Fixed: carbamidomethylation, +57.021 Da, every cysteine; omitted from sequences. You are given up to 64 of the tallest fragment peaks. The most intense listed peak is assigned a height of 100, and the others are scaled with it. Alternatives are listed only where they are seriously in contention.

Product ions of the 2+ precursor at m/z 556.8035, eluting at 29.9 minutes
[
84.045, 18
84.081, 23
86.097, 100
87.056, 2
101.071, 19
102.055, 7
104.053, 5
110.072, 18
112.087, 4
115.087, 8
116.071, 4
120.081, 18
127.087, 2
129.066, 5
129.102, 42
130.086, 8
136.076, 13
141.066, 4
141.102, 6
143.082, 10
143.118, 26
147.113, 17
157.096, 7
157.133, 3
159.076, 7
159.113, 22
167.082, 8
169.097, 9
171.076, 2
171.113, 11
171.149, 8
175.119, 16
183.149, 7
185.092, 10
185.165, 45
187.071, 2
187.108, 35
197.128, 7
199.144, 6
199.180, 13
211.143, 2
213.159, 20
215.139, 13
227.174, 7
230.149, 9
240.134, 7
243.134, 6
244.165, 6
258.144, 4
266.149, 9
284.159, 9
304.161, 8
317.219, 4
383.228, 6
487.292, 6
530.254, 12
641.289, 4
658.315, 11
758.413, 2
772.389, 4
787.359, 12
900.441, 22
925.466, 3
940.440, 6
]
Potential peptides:
* VILEQPEER (prob. 0.99)
PTMs: none; Molecular formula: C48H81N13O17; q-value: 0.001; Measured neutral mass: 1111.592 Da
Peak assignments:
[
84.045, 18 E-H2O immonium
84.081, 23 ?
86.097, 100 L/I immonium
87.056, 2 ?
101.071, 19 Q immonium
102.055, 7 E immonium
104.053, 5 ?
110.072, 18 ?
112.087, 4 R-NH3 immonium
115.087, 8 ?
116.071, 4 ?
120.081, 18 ?
127.087, 2 ?
129.066, 5 ?
129.102, 42 ?
130.086, 8 ?
136.076, 13 ?
141.066, 4 ?
141.102, 6 ?
143.082, 10 ?
143.118, 26 ?
147.113, 17 ?
157.096, 7 ?
157.133, 3 ?
159.076, 7 ?
159.113, 22 ?
167.082, 8 ?
169.097, 9 ?
171.076, 2 ?
171.113, 11 ?
171.149, 8 ?
175.119, 16 y1
183.149, 7 ?
185.092, 10 ?
185.165, 45 a2
187.071, 2 ?
187.108, 35 ?
197.128, 7 ?
199.144, 6 ?
199.180, 13 ?
211.143, 2 ?
213.159, 20 b2
215.139, 13 ?
227.174, 7 ?
230.149, 9 ?
240.134, 7 ?
243.134, 6 ?
244.165, 6 ?
258.144, 4 ?
266.149, 9 ?
284.159, 9 ?
304.161, 8 y2
317.219, 4 ?
383.228, 6 ?
487.292, 6 ?
530.254, 12 y4
641.289, 4 y5-NH3
658.315, 11 y5
758.413, 2 ?
772.389, 4 ?
787.359, 12 y6
900.441, 22 y7
925.466, 3 ?
940.440, 6 ?
]

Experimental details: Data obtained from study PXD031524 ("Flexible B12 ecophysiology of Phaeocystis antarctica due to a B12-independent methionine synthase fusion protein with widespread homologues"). Sample source (organism): Phaeocystis antarctica. Digested with trypsin. The data come from Q Exactive.